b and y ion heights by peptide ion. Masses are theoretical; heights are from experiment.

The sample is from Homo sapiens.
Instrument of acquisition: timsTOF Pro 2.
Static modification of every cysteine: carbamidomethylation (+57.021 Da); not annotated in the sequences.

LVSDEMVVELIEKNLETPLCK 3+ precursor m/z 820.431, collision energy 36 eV
213.160 (23) = b2+
300.192 (31) = b3+
307.143 (20) = y2+
415.219 (14) = b4+
517.280 (19) = y4+
544.261 (22) = b5+
618.328 (11) = y5+
672.863 (15) = y11++
675.302 (7) = b6+
747.371 (18) = y6+
774.370 (12) = b7+
793.927 (18) = y13++
843.461 (42) = y14++
860.455 (12) = y7+
873.439 (9) = b8+
892.995 (32) = y15++
958.515 (39) = y16++
974.498 (4) = y8+
1023.036 (17) = y17++
1080.550 (16) = y18++
1115.565 (7) = b10+
1124.066 (100) = y19++
1173.600 (18) = y20++
1231.635 (11) = y10+
1357.692 (9) = b12+

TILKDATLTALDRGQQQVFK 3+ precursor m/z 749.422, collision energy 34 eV
215.139 (74) = b2+
294.181 (38) = y2+
328.223 (34) = b3+
393.250 (90) = y3+
495.778 (81) = y8++
571.345 (45) = b5+
642.382 (58) = b6+
649.367 (46) = y5+
695.875 (74) = y12++
735.420 (97) = b14++
743.430 (54) = b7+
752.418 (100) = y13++
799.449 (72) = b15++
838.460 (83) = y15++
856.514 (53) = b8+
863.478 (26) = b16++
895.973 (53) = y16++
927.508 (37) = b17++
960.021 (49) = y17++
977.042 (85) = b18++
990.548 (67) = y8+
1016.563 (58) = y18++
1028.599 (58) = b10+
1050.576 (51) = b19++
1218.659 (30) = y10+

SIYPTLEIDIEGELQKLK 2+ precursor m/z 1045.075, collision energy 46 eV
364.187 (48) = b3+
562.287 (67) = b5+
629.434 (38) = y5+
675.371 (59) = b6+
804.414 (35) = b7+
917.498 (29) = b8+
944.541 (37) = y8+
1032.525 (100) = b9+
1057.625 (39) = y9+
1172.652 (52) = y10+
1274.651 (61) = b11+
1285.736 (50) = y11+
1460.716 (50) = b13+

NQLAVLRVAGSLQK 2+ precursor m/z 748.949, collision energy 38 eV
243.109 (93) = b2+
356.193 (82) = b3+
427.230 (84) = b4+
475.287 (100) = y4+
532.309 (52) = y5+
603.346 (95) = y6+
702.414 (7) = y7+
858.516 (42) = y8+
894.552 (49) = b8+
965.589 (58) = b9+
971.600 (30) = y9+
1022.611 (44) = b10+
1070.668 (62) = y10+
1109.643 (83) = b11+
1141.705 (7) = y11+
1222.727 (65) = b12+
1254.789 (31) = y12+
1350.785 (49) = b13+

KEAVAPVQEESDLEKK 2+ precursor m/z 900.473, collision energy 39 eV
428.250 (91) = b4+
499.287 (59) = b5+
517.334 (100) = y4+
848.436 (26) = y7+
1301.658 (31) = y11+
1471.764 (72) = y13+

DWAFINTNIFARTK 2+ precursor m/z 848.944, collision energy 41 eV
302.114 (18) = b2+
373.151 (40) = b3+
404.262 (23) = y3+
475.299 (23) = y4+
520.219 (100) = b4+
622.367 (20) = y5+
633.303 (24) = b5+
735.451 (19) = y6+
747.346 (27) = b6+
848.394 (10) = b7+
849.494 (22) = y7+
950.542 (15) = y8+
962.437 (20) = b8+
1064.585 (9) = y9+
1075.521 (8) = b9+
1177.669 (19) = y10+
1222.589 (7) = b10+
1324.737 (15) = y11+
1395.774 (19) = y12+
1449.727 (24) = b12+

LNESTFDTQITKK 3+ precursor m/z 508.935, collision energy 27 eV
275.208 (46) = y2+
359.727 (100) = y6++
376.255 (39) = y3+
489.340 (65) = y4+
490.774 (35) = y8++
541.298 (50) = y9++
584.814 (70) = y10++
617.398 (56) = y5+
649.335 (100) = y11++
689.846 (65) = b12++
692.325 (29) = b6+
706.357 (52) = y12++
718.446 (36) = y6+
807.352 (47) = b7+
833.473 (67) = y7+
980.541 (48) = y8+
1081.589 (28) = y9+
1168.621 (36) = y10+

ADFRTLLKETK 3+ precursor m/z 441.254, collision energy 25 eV
248.160 (25) = y2+
377.203 (23) = y3+
490.241 (36) = b4+
494.811 (27) = y8++
505.298 (39) = y4+
537.801 (36) = b9++
568.345 (93) = y9++
588.325 (23) = b10++
591.289 (69) = b5+
618.382 (63) = y5+
625.859 (100) = y10++
704.373 (78) = b6+
731.466 (9) = y6+
817.457 (63) = b7+
832.514 (10) = y7+
945.552 (14) = b8+

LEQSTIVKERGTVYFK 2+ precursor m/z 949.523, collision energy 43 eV
457.245 (82) = y3+
672.356 (93) = b6+
870.483 (100) = y7+
1127.621 (20) = y9+
1226.689 (48) = y10+
1441.801 (52) = b13+